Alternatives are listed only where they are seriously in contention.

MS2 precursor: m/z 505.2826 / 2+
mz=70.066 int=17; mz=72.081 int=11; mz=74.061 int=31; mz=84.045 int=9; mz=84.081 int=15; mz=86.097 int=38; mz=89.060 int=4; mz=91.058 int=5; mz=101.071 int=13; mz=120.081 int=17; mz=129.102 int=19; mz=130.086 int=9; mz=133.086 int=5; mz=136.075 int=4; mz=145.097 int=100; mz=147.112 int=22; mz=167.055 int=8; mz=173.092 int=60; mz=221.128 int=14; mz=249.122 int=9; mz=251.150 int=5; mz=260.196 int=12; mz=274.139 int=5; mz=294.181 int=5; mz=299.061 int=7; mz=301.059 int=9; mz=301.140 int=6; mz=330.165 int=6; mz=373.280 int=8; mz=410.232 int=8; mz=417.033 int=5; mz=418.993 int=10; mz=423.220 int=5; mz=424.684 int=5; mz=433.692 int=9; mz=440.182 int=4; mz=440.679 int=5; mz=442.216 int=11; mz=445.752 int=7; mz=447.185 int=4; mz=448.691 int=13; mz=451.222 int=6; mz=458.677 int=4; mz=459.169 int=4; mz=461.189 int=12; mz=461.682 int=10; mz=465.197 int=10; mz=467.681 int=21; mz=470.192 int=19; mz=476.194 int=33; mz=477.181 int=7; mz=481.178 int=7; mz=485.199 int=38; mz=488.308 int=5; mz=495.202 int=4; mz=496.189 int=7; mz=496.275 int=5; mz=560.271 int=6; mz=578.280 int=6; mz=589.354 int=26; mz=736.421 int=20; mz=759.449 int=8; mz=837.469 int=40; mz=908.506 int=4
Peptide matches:
- TATFTDILK	0.99
Modifications: none | Molecular formula: C46H76N10O15 | Monoisotopic mass: 1008.5492 Da | Share of listed intensity explained: 57% | Cleavages seen: 8 of 8 | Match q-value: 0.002 | Specificity: one end was not made by the enzyme | Residues whose order the peaks leave open: none
Fragment assignments: {"145.097": "a2", "173.092": "b2", "837.469": "y7", "86.097": "imm. L/I", "74.061": "a1", "589.354": "y5", "147.112": "y1", "736.421": "y6", "129.102": "y1-H2O", "120.081": "imm. F", "84.081": "imm. K-NH3", "221.128": "internal TF-CO", "260.196": "y2", "465.197": "internal TFTD", "130.086": "y1-NH3", "249.122": "internal TF", "410.232": "y7-H2O++", "373.280": "y3", "445.752": "y8-H2O++", "330.165": "internal TDI", "496.275": "parent-H2O++", "488.308": "y4", "274.139": "b3", "908.506": "y8"}

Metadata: The analysed material came from Arabidopsis thaliana. The sample: material: seedling nuclei; time: 10 days old; genotype: DEK3 T313D-GFP (phospho-mimic); treatment: GFP immunoprecipitation; extract: anti-GFP pull-down of cross-linked nuclear extract. Protein digestion was performed with trypsin. MS/MS on Q Exactive, fragmentation by HCD.